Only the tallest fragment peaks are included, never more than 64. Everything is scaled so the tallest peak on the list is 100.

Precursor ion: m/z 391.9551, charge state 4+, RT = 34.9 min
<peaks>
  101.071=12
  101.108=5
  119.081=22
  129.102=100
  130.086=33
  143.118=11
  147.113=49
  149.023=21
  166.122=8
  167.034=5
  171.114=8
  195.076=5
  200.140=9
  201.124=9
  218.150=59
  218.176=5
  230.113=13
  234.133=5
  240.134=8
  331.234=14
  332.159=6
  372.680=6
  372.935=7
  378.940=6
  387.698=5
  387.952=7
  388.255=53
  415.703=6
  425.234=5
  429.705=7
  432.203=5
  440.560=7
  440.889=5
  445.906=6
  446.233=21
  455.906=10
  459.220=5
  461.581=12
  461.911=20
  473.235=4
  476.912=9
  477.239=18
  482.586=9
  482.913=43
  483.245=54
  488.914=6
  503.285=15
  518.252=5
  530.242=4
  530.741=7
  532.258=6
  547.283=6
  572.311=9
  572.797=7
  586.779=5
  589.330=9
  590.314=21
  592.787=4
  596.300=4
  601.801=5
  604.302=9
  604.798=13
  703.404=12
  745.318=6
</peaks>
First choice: TQKDM[Oxidation]DKLSNGLAK
Conf.: confident, 99%
Runners-up: none found
Modified residues: oxidation on M5
Elemental formula: C64H113N19O24S
Error: -0.9 ppm
Share of listed intensity explained: 48%
Bonds covered: 10 of 13
Residues whose order the peaks leave open: T1-Q2, M5-K7
Annotated peaks:
101.071 → Imm-Q
101.108 → Imm-K
129.102 → y_1-H2O
130.086 → y_1-NH3
147.113 → y_1
166.122 → y_3++
200.140 → y_2-H2O
201.124 → y_2-NH3
218.150 → y_2
230.113 → b_2
331.234 → y_3
387.698 → parent-NH3++++
387.952 → parent-NH3++++ 13C
388.255 → y_4
432.203 → b_7++
445.906 → y_12+++
473.235 → b_4
532.258 → b_9++
589.330 → y_6
604.302 → y_11++
604.798 → y_11++ 13C

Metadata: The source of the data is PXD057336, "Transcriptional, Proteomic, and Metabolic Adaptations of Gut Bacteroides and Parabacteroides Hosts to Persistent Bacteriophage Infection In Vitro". Proteins were subjected to digestion with trypsin. The fragmentation method was HCD, and the measurements were made on Orbitrap Exploris 480.